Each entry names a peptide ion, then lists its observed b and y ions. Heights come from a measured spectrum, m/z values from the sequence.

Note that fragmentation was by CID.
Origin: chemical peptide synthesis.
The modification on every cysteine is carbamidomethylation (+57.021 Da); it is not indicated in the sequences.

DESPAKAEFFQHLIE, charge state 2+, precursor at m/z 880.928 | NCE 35
mz:245.08 ab:1 "b2"
mz:261.14 ab:1 "y2"
mz:332.11 ab:1 "b3"
mz:350.17 ab:1 "b7^2+"
mz:374.23 ab:1 "y3"
mz:429.16 ab:1 "b4"
mz:467.25 ab:1 "y7^2+"
mz:488.22 ab:1 "b9^2+"
mz:500.20 ab:2 "b5"
mz:511.29 ab:6 "y4"
mz:561.76 ab:1 "b10^2+"
mz:567.28 ab:1 "y9^2+"
mz:625.79 ab:1 "b11^2+"
mz:628.29 ab:2 "b6"
mz:631.33 ab:1 "y10^2+"
mz:639.35 ab:4 "y5"
mz:666.85 ab:1 "y11^2+"
mz:694.32 ab:38 "b12^2+"
mz:699.33 ab:4 "b7"
mz:715.38 ab:9 "y12^2+"
mz:750.86 ab:100 "b13^2+"
mz:758.89 ab:22 "y13^2+"
mz:786.41 ab:7 "y6"
mz:807.40 ab:71 "b14^2+"
mz:823.41 ab:20 "y14^2+"
mz:828.37 ab:6 "b8"
mz:933.48 ab:5 "y7"
mz:975.44 ab:4 "b9"
mz:1062.53 ab:4 "y8"
mz:1122.51 ab:4 "b10"
mz:1133.56 ab:9 "y9"
mz:1250.57 ab:17 "b11"
mz:1261.66 ab:2 "y10"
mz:1332.69 ab:1 "y11"
mz:1387.63 ab:4 "b12"
mz:1429.75 ab:2 "y12"
mz:1500.71 ab:1 "b13"
mz:1516.78 ab:1 "y13"
mz:1613.80 ab:1 "b14"

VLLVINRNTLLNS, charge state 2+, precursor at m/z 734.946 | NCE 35
mz:213.16 ab:2 "b2"
mz:220.09 ab:7 "y2"
mz:326.24 ab:10 "b3"
mz:333.18 ab:17 "y3"
mz:409.23 ab:1 "y7^2+"
mz:425.31 ab:14 "b4"
mz:446.26 ab:9 "y4"
mz:461.80 ab:1 "b8^2+"
mz:466.25 ab:1 "y8^2+"
mz:512.32 ab:14 "b9^2+"
mz:538.40 ab:10 "b5"
mz:547.31 ab:8 "y5"
mz:568.86 ab:47 "b10^2+"
mz:572.33 ab:2 "y10^2+"
mz:625.40 ab:28 "b11^2+"
mz:628.87 ab:14 "y11^2+"
mz:652.44 ab:6 "b6"
mz:661.35 ab:11 "y6"
mz:682.42 ab:100 "b12^2+"
mz:685.41 ab:1 "y12^2+"
mz:808.54 ab:17 "b7"
mz:817.45 ab:7 "y7"
mz:922.58 ab:13 "b8"
mz:931.50 ab:25 "y8"
mz:1023.63 ab:39 "b9"
mz:1044.58 ab:25 "y9"
mz:1136.71 ab:93 "b10"
mz:1143.65 ab:10 "y10"
mz:1249.80 ab:80 "b11"
mz:1256.73 ab:4 "y11"
mz:1363.84 ab:1 "b12"
mz:1369.82 ab:1 "y12"

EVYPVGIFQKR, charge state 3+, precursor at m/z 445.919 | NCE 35
mz:152.11 ab:1 "y2^2+"
mz:175.12 ab:1 "y1"
mz:216.14 ab:1 "y3^2+"
mz:229.12 ab:1 "b2"
mz:289.67 ab:6 "y4^2+"
mz:303.21 ab:1 "y2"
mz:346.22 ab:7 "y5^2+"
mz:374.73 ab:46 "y6^2+"
mz:392.18 ab:1 "b3"
mz:424.26 ab:6 "y7^2+"
mz:431.27 ab:3 "y3"
mz:472.79 ab:100 "y8^2+"
mz:489.23 ab:1 "b4"
mz:554.32 ab:19 "y9^2+"
mz:578.34 ab:1 "y4"
mz:581.32 ab:1 "b10^2+"
mz:645.32 ab:1 "b6"
mz:691.42 ab:1 "y5"
mz:748.45 ab:1 "y6"
mz:847.51 ab:1 "y7"

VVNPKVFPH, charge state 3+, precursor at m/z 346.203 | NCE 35
mz:127.07 ab:1 "y2^2+"
mz:156.08 ab:9 "y1"
mz:199.14 ab:14 "b2"
mz:250.14 ab:2 "y4^2+"
mz:253.13 ab:2 "y2"
mz:269.67 ab:2 "b5^2+"
mz:313.19 ab:2 "b3"
mz:314.18 ab:5 "y5^2+"
mz:319.21 ab:1 "b6^2+"
mz:362.71 ab:11 "y6^2+"
mz:400.20 ab:2 "y3"
mz:410.24 ab:1 "b4"
mz:419.73 ab:100 "y7^2+"
mz:441.27 ab:2 "b8^2+"
mz:469.27 ab:89 "y8^2+"
mz:499.27 ab:3 "y4"
mz:538.33 ab:1 "b5"
mz:627.36 ab:1 "y5"
mz:637.40 ab:1 "b6"
mz:724.41 ab:3 "y6"
mz:784.47 ab:1 "b7"

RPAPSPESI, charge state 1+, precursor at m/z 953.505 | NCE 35
mz:325.20 ab:2 "b3"
mz:422.25 ab:3 "b4"
mz:445.23 ab:19 "y4"
mz:509.28 ab:12 "b5"
mz:532.26 ab:3 "y5"
mz:606.34 ab:3 "b6"
mz:629.31 ab:27 "y6"
mz:700.35 ab:11 "y7"
mz:735.38 ab:100 "b7"
mz:797.40 ab:23 "y8"
mz:822.41 ab:39 "b8"

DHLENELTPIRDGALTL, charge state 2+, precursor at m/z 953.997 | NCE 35
mz:346.23 ab:1 "y3"
mz:366.18 ab:11 "b3"
mz:417.27 ab:1 "y4"
mz:474.29 ab:1 "y5"
mz:478.28 ab:1 "y9^2+"
mz:495.22 ab:11 "b4"
mz:525.25 ab:1 "b9^2+"
mz:585.35 ab:1 "y11^2+"
mz:589.32 ab:1 "y6"
mz:609.26 ab:6 "b5"
mz:659.84 ab:3 "b11^2+"
mz:717.35 ab:6 "b12^2+"
mz:738.31 ab:27 "b6"
mz:745.42 ab:34 "y7"
mz:745.87 ab:34 "b13^2+"
mz:771.41 ab:2 "y14^2+"
mz:781.38 ab:46 "b14^2+"
mz:827.95 ab:2 "y15^2+"
mz:837.93 ab:100 "b15^2+"
mz:851.39 ab:41 "b7"
mz:858.50 ab:6 "y8"
mz:888.45 ab:97 "b16^2+"
mz:896.48 ab:33 "y16^2+"
mz:952.44 ab:1 "b8"
mz:955.56 ab:4 "y9"
mz:1049.49 ab:2 "b9"
mz:1056.60 ab:52 "y10"
mz:1162.57 ab:16 "b10"
mz:1169.69 ab:26 "y11"
mz:1298.73 ab:9 "y12"
mz:1318.68 ab:9 "b11"
mz:1412.77 ab:17 "y13"
mz:1433.70 ab:9 "b12"
mz:1490.72 ab:1 "b13"
mz:1541.82 ab:14 "y14"
mz:1561.76 ab:4 "b14"
mz:1654.90 ab:13 "y15"
mz:1674.84 ab:1 "b15"
mz:1775.89 ab:1 "b16"

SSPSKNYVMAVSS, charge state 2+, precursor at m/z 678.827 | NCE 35
mz:193.08 ab:1 "y2"
mz:272.12 ab:2 "b3"
mz:292.15 ab:3 "y3"
mz:301.15 ab:1 "b6^2+"
mz:359.16 ab:1 "b4"
mz:363.19 ab:3 "y4"
mz:432.22 ab:2 "b8^2+"
mz:487.25 ab:4 "b5"
mz:494.23 ab:7 "y5"
mz:497.74 ab:5 "b9^2+"
mz:533.26 ab:59 "b10^2+"
mz:543.27 ab:1 "y10^2+"
mz:582.79 ab:85 "b11^2+"
mz:591.79 ab:100 "y11^2+"
mz:593.30 ab:7 "y6"
mz:601.29 ab:3 "b6"
mz:626.31 ab:55 "b12^2+"
mz:635.31 ab:5 "y12^2+"
mz:756.36 ab:1 "y7"
mz:764.36 ab:4 "b7"
mz:863.43 ab:13 "b8"
mz:870.40 ab:1 "y8"
mz:994.47 ab:13 "b9"
mz:998.50 ab:1 "y9"
mz:1065.50 ab:20 "b10"
mz:1085.53 ab:1 "y10"
mz:1164.57 ab:11 "b11"
mz:1182.58 ab:2 "y11"
mz:1251.60 ab:1 "b12"

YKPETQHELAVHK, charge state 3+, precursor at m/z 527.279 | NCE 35
mz:195.11 ab:1 "b3^2+"
mz:284.17 ab:1 "y2"
mz:284.18 ab:1 "y5^2+"
mz:292.17 ab:11 "b2"
mz:310.16 ab:1 "b5^2+"
mz:348.71 ab:1 "y6^2+"
mz:374.19 ab:1 "b6^2+"
mz:383.24 ab:1 "y3"
mz:389.22 ab:1 "b3"
mz:417.24 ab:1 "y7^2+"
mz:442.72 ab:1 "b7^2+"
mz:454.28 ab:1 "y4"
mz:481.26 ab:1 "y8^2+"
mz:507.24 ab:2 "b8^2+"
mz:518.26 ab:1 "b4"
mz:531.79 ab:1 "y9^2+"
mz:563.78 ab:1 "b9^2+"
mz:567.36 ab:1 "y5"
mz:596.31 ab:1 "y10^2+"
mz:599.30 ab:1 "b10^2+"
mz:619.31 ab:1 "b5"
mz:644.84 ab:100 "y11^2+"
mz:648.83 ab:1 "b11^2+"
mz:696.40 ab:1 "y6"
mz:708.88 ab:1 "y12^2+"
mz:717.36 ab:4 "b12^2+"
mz:747.37 ab:1 "b6"
mz:833.46 ab:1 "y7"
mz:884.43 ab:1 "b7"
mz:961.52 ab:1 "y8"
mz:1062.57 ab:1 "y9"
mz:1126.55 ab:1 "b9"
mz:1197.59 ab:1 "b10"
mz:1296.66 ab:1 "b11"

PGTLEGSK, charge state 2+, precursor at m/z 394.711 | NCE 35
mz:147.11 ab:15 "y1"
mz:155.08 ab:19 "b2"
mz:234.14 ab:4 "y2"
mz:256.13 ab:16 "b3"
mz:267.15 ab:3 "y5^2+"
mz:291.17 ab:41 "y3"
mz:346.18 ab:2 "y7^2+"
mz:369.21 ab:7 "b4"
mz:420.21 ab:17 "y4"
mz:498.26 ab:19 "b5"
mz:533.29 ab:27 "y5"
mz:555.28 ab:4 "b6"
mz:634.34 ab:56 "y6"
mz:642.31 ab:9 "b7"
mz:691.36 ab:100 "y7"

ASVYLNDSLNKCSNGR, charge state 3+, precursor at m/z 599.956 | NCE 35
mz:175.12 ab:1 "y1"
mz:217.11 ab:1 "y4^2+"
mz:232.14 ab:1 "y2"
mz:258.14 ab:1 "b3"
mz:297.13 ab:1 "y5^2+"
mz:346.18 ab:1 "y3"
mz:361.17 ab:1 "y6^2+"
mz:418.20 ab:2 "y7^2+"
mz:421.21 ab:3 "b4"
mz:433.22 ab:2 "y4"
mz:474.74 ab:1 "y8^2+"
mz:518.25 ab:5 "y9^2+"
mz:534.29 ab:3 "b5"
mz:603.31 ab:1 "b11^2+"
mz:632.79 ab:27 "y11^2+"
mz:648.34 ab:1 "b6"
mz:683.33 ab:1 "b12^2+"
mz:689.33 ab:42 "y12^2+"
mz:721.34 ab:2 "y6"
mz:763.36 ab:1 "b7"
mz:770.86 ab:100 "y13^2+"
mz:783.86 ab:1 "b14^2+"
mz:820.40 ab:21 "y14^2+"
mz:835.38 ab:1 "y7"
mz:850.39 ab:2 "b8"
mz:863.91 ab:4 "y15^2+"
mz:948.47 ab:1 "y8"
mz:963.48 ab:1 "b9"
mz:1035.50 ab:1 "y9"
mz:1077.52 ab:1 "b10"
mz:1150.53 ab:1 "y10"
mz:1205.62 ab:1 "b11"